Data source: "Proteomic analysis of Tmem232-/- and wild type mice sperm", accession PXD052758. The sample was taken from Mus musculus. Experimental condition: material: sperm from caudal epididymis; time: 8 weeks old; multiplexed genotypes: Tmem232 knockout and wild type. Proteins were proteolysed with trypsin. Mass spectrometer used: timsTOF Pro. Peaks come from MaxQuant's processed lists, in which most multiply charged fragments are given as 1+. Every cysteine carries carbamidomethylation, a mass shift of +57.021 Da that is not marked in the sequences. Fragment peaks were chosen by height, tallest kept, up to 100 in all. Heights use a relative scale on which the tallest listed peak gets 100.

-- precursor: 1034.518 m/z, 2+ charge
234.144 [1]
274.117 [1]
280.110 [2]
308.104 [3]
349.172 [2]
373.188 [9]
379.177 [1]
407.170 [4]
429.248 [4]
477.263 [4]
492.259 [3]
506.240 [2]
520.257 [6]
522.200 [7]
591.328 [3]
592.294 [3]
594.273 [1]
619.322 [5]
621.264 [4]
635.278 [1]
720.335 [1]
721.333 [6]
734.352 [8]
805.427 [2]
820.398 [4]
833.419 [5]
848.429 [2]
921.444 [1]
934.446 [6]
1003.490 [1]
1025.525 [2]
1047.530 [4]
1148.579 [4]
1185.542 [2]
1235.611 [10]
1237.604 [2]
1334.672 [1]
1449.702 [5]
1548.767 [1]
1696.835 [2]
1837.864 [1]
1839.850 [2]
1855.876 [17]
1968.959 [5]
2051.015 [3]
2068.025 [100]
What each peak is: 2068.025 parent, 1855.876 y16, 1235.611 y11, 373.188 b3, 734.352 b6, 522.200 int CFVD, 520.257 b4, 721.333 y6, 934.446 y8, 619.322 b5, 1968.959 y17, 833.419 b7, 1449.702 y13, 477.263 y4, 407.170 int CFV, 1047.530 y9, 1148.579 y10, 820.398 y7, 308.104 int CF, 592.294 y5, 492.259 a4, 591.328 a5, 848.429 y15^2, 280.110 int CF-28, 349.172 y3, 1025.525 parent-18^2, 805.427 a7, 1003.490 b9-18, 1334.672 y12, 1548.767 y14, 1837.864 y16-18, 234.144 y2
Suggested sequence: VICFVDVSTLNVEDKDSK
Estimated probability: 0.99
Modifications: only the fixed ones; Chemical formula: C89H146N22O32S; Share of listed intensity explained: 90%; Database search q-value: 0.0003